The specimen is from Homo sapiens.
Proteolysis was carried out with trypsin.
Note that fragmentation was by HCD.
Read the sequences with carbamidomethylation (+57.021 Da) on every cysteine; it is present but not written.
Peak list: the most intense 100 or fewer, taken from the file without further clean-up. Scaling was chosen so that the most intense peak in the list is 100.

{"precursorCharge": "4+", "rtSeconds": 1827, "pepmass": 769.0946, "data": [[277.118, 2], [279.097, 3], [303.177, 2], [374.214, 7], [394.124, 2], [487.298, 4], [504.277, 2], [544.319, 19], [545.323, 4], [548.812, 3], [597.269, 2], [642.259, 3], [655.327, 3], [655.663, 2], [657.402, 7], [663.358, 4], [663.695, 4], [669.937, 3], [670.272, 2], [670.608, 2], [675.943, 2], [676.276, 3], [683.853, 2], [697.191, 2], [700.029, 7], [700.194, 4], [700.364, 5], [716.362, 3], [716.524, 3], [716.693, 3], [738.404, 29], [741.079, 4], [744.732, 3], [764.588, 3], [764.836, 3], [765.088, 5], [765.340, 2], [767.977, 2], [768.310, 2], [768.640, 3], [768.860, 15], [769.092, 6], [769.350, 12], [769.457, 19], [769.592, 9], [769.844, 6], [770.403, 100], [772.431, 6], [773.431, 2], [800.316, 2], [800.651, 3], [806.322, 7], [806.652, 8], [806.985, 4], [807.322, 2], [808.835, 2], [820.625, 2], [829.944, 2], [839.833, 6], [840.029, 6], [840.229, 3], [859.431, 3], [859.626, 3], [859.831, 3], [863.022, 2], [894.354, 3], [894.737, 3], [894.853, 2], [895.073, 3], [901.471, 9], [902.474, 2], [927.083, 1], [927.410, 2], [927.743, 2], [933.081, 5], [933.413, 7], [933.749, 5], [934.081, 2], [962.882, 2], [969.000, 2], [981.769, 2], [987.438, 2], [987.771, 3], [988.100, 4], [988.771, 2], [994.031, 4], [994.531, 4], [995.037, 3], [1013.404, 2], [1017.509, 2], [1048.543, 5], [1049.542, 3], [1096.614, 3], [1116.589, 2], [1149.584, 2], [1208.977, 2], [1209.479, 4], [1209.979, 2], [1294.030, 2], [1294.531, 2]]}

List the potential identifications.
[+42.0106]-AYDDSVKKEDCFDGDHTFEDIGLAAGR
Confidence: confident, 99%

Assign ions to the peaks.
277.118 (b2), 279.097 (internal YD), 303.177 (y3), 374.214 (y4), 394.124 (internal YDD), 487.298 (y5), 544.319 (y6), 545.323 (y6 isotope), 597.269 (b10^2), 642.259 (b16^3), 657.402 (y7), 675.943 (b17^3), 676.276 (b17^3 isotope), 764.588 (precursor-H2O^4), 764.836 (precursor-NH3^4), 765.088 (precursor-NH3^4 isotope), 765.340 (precursor-NH3^4 2nd isotope), 769.092 (precursor^4), 769.350 (precursor^4 isotope), 772.431 (y8), 773.431 (y8 isotope), 806.322 (b20^3), 806.652 (b20^3 isotope), 806.985 (b20^3 2nd isotope), 807.322 (b20^3 3rd isotope), 863.022 (b22^3), 894.354 (b15^2), 894.737 (y24^3), 894.853 (b15^2 isotope), 895.073 (y24^3 isotope), 901.471 (y9), 902.474 (y9 isotope), 933.081 (y25^3), 933.413 (y25^3 isotope), 933.749 (y25^3 2nd isotope), 934.081 (y25^3 3rd isotope), 962.882 (b16^2), 987.438 (y26^3), 987.771 (y26^3 isotope), 988.100 (y26^3 2nd isotope), 1013.404 (b17^2), 1048.543 (y10), 1049.542 (y10 isotope), 1149.584 (y11), 1208.977 (b20^2), 1209.479 (b20^2 isotope), 1209.979 (b20^2 2nd isotope), 1294.030 (b22^2), 1294.531 (b22^2 isotope)

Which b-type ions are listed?
b2, b10, b15, b16, b17, b20 and b22.

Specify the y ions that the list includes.
y3, y4, y5, y6, y7, y8, y9, y10, y11, y24, y25 and y26.